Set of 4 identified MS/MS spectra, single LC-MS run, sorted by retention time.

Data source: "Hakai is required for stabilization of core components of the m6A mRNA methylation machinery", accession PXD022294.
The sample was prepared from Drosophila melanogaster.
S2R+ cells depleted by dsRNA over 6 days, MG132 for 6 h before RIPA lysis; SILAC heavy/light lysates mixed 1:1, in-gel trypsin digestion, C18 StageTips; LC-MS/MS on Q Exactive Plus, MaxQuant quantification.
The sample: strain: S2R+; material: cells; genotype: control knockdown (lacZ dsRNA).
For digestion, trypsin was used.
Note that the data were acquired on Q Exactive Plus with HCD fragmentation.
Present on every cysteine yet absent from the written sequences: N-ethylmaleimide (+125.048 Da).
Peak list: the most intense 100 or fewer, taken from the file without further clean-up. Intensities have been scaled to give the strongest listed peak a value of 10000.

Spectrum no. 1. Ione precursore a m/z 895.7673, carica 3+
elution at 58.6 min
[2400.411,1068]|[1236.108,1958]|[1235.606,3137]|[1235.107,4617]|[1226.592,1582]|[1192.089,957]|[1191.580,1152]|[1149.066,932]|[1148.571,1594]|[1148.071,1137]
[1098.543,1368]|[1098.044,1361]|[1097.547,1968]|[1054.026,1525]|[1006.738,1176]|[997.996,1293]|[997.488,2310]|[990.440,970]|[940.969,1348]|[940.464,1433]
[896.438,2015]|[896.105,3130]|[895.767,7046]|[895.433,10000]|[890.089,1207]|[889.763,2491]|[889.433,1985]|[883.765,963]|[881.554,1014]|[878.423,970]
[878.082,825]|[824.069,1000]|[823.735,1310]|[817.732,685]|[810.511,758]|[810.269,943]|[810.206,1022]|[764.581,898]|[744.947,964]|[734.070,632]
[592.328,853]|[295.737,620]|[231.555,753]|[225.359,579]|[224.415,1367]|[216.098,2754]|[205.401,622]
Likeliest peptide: SQSSTSLNTAHEQQQQHSITAATTK selected as M+1 [very likely, 90%]
Modifications: none
Share of listed intensity explained: 79%
Bonds covered: 9 of 24
Neutral mass: 2684.280 Da (M+1 peak)
Order not fixed by the main ion series: S1-Q2, T9-S18, T20-K25
Explained peaks: 592.33: y6; 940.46: y17++; 997.49: y18++ +N; 1054.03: y19++ +L; 1097.55: y20++ +S; 1148.07: y21++ +T; 1191.58: y22++ +S; 1235.11: y23++ +S; 823.74: y23+++; 216.10: b2 +SQ; 990.44: b18++; 1226.59: y23-NH3++; 889.43: prec-H2O+++; 895.43: prec+++; 824.07: y23+++ isotope; 889.76: prec-H2O+++ isotope; 895.77: prec+++ isotope; 896.11: prec+++ 2nd isotope; 896.44: prec+++ 3rd isotope; 940.97: y17++ isotope; 998.00: y18++ isotope; 1098.04: y20++ isotope; 1098.54: y20++ 2nd isotope; 1148.57: y21++ isotope; 1149.07: y21++ 2nd isotope; 1192.09: y22++ isotope; 1235.61: y23++ isotope; 1236.11: y23++ 2nd isotope

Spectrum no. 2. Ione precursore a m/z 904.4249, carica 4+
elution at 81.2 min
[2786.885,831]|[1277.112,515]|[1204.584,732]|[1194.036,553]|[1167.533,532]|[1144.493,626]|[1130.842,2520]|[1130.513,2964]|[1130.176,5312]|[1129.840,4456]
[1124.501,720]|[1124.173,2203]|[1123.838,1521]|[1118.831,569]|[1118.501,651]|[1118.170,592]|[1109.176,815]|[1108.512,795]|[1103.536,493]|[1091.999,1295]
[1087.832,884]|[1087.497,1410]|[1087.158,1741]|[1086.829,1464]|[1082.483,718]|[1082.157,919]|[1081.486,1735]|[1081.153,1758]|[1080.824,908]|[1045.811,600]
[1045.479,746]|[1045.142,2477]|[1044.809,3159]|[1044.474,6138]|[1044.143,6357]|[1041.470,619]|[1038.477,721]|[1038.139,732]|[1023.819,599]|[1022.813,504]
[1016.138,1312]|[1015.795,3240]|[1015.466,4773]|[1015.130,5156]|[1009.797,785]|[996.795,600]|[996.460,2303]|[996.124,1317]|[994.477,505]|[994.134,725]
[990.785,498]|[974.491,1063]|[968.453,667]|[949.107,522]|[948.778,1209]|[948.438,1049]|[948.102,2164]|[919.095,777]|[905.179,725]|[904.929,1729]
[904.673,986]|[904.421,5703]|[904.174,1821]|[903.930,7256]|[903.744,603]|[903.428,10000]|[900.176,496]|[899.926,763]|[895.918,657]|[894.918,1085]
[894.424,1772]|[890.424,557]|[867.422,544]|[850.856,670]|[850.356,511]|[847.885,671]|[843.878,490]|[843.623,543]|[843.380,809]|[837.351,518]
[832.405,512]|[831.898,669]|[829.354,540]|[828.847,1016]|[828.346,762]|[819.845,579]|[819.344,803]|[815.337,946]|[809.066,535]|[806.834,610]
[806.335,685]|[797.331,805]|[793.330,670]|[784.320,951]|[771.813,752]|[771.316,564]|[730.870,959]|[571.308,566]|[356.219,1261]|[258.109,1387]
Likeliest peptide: LIEQSGGSSSDEKITM(ox)NSASDAGKTEAGAQGNSLEK selected as M+1 [near certain, 99%]
Modifications: oxidation on M16
Share of listed intensity explained: 59%
Bonds covered: 17 of 35
Neutral mass: 3613.670 Da (M+1 peak)
Order not fixed by the main ion series: G7-S8, S10-D11, E12-I14, M16-S18, S20-D21, A22-K24, A27-K36
Explained peaks: 974.49: y10; 1103.54: y11 +E; 1204.58: y12 +T; 730.87: y15++ +AGK; 831.90: y17++ +SD; 867.42: y18++ +A; 1041.47: y21++ +M(ox)NS; 1092.00: y22++ +T; 1277.11: y25++ +EKI; 919.10: y27+++ +SD; 948.10: y28+++ +S; 996.12: y30+++ +GS; 1015.13: y31+++ +G; 1044.14: y32+++ +S; 1086.83: y33+++ +Q; 1129.84: y34+++ +E; 1167.53: y35+++ +I; 356.22: b3 +LIE; 571.31: b5 +QS; 899.93: prec-NH3++++; 904.17: prec++++; 258.11: int(EQ); 832.41: y17++ isotope; 900.18: prec-NH3++++ isotope; 904.42: prec++++ isotope; 904.67: prec++++ 2nd isotope; 904.93: prec++++ 3rd isotope; 948.44: y28+++ isotope; 948.78: y28+++ 2nd isotope; 949.11: y28+++ 3rd isotope; 996.46: y30+++ isotope; 996.80: y30+++ 2nd isotope; 1015.47: y31+++ isotope; 1015.80: y31+++ 2nd isotope; 1016.14: y31+++ 3rd isotope; 1044.47: y32+++ isotope; 1044.81: y32+++ 2nd isotope; 1045.14: y32+++ 3rd isotope; 1087.16: y33+++ isotope; 1087.50: y33+++ 2nd isotope; 1087.83: y33+++ 3rd isotope; 1130.18: y34+++ isotope; 1130.51: y34+++ 2nd isotope; 1130.84: y34+++ 3rd isotope

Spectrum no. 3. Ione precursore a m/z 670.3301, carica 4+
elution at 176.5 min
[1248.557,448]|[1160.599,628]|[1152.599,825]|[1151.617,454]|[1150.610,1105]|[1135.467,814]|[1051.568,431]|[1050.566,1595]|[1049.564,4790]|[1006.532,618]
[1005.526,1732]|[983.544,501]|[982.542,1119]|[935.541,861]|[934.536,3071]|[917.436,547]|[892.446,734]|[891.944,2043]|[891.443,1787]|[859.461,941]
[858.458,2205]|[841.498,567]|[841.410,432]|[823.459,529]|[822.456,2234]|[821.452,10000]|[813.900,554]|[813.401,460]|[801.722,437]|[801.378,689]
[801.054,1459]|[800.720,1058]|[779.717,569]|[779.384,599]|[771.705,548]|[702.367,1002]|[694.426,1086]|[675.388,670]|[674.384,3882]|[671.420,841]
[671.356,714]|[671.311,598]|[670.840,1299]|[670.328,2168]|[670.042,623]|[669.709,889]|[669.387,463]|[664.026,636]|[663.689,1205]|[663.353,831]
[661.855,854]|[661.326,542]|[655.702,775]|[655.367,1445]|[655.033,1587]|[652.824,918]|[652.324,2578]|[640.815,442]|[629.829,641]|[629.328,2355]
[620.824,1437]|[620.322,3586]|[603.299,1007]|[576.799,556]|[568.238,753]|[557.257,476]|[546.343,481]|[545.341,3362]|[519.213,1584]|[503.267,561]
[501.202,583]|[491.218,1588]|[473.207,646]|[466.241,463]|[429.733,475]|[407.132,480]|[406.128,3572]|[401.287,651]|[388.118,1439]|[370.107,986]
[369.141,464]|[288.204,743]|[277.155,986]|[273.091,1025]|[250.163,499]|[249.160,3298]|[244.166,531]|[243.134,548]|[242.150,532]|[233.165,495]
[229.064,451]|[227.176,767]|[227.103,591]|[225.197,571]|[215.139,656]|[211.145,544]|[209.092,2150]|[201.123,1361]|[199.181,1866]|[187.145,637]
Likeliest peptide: LYSGVDGREM(ox)TADIFFGVVHYQR selected as M+2 [very likely, 90%]
Modifications: oxidation on M10
Share of listed intensity explained: 16%
Bonds covered: 8 of 22
Neutral mass: 2677.291 Da (M+2 peak)
Order not fixed by the main ion series: L1-Y2, G4-I14, G17-V18, Y21-R23
Explained peaks: 466.24: y3 +YQR; 603.30: y4 +H; 702.37: y5 +V; 858.46: y7 +GV; 429.73: y7++; 1005.53: y8 +F; 503.27: y8++; 1152.60: y9 +F; 576.80: y9++; 771.71: y20+++; 800.72: y21+++ +S; 277.16: b2 +LY; 841.41: y14-H2O++; 249.16: a2; 250.16: a2 isotope; 801.05: y21+++ isotope; 859.46: y7 isotope; 1006.53: y8 isotope

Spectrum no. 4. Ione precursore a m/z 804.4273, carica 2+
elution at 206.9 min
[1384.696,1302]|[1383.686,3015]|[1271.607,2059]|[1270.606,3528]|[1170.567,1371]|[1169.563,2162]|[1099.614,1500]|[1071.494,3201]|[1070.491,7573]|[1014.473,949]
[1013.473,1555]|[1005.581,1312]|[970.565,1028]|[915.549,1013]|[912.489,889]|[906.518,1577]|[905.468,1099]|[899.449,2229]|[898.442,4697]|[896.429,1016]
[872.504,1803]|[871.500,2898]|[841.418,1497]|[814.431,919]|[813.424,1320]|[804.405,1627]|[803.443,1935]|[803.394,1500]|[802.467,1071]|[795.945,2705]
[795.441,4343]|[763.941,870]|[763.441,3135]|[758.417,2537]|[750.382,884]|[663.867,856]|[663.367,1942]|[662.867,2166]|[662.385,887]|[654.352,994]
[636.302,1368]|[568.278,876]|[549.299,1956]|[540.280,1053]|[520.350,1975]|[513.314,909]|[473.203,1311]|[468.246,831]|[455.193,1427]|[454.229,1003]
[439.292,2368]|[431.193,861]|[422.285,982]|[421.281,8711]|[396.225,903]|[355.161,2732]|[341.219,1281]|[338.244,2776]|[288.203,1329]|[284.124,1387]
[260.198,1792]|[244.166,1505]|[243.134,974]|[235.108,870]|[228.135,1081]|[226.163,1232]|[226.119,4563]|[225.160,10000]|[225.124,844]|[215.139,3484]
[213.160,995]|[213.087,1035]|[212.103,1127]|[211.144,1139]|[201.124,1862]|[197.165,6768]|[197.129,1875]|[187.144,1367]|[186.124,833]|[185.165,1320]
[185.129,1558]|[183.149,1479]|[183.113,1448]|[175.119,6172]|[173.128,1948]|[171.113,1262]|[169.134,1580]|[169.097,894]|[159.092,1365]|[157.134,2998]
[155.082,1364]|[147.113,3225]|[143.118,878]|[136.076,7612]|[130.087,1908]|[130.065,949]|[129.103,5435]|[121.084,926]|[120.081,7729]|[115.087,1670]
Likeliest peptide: (+26)-VVITVGDGPGFYTTR [very likely, 85%]; else other [long shot, 15%]
Modifications: an acetaldehyde adduct on the N-terminus
Share of listed intensity explained: 52%
Bonds covered: 9 of 14
Neutral mass: 1606.840 Da
Order not fixed by the main ion series: V1-V2, P9-F11, Y12-T14
Explained peaks: 175.12: y1 +R; 540.28: y4 +YTT; 841.42: y7 +PGF; 898.44: y8 +G; 1013.47: y9 +D; 1070.49: y10 +G; 1169.56: y11 +V; 1270.61: y12 +T; 1383.69: y13 +I; 225.16: b2 +(+26)-VV; 338.24: b3 +I; 439.29: b4 +T; 421.28: b4-H2O; 520.35: b5-H2O; 197.17: a2; 155.08: int(GP); 173.13: int(TV-CO); 183.11: int(TV-H2O); 185.17: int(VI-CO); 187.14: int(IT-CO); 197.13: int(IT-H2O); 201.12: int(TV); 212.10: int(GPG); 213.16: int(VI); 215.14: int(IT); 120.08: immonium F; 136.08: immonium Y; 121.08: immonium F isotope; 226.16: b2 isotope; 422.29: b4-H2O isotope; 899.45: y8 isotope; 1014.47: y9 isotope; 1071.49: y10 isotope; 1170.57: y11 isotope; 1271.61: y12 isotope; 1384.70: y13 isotope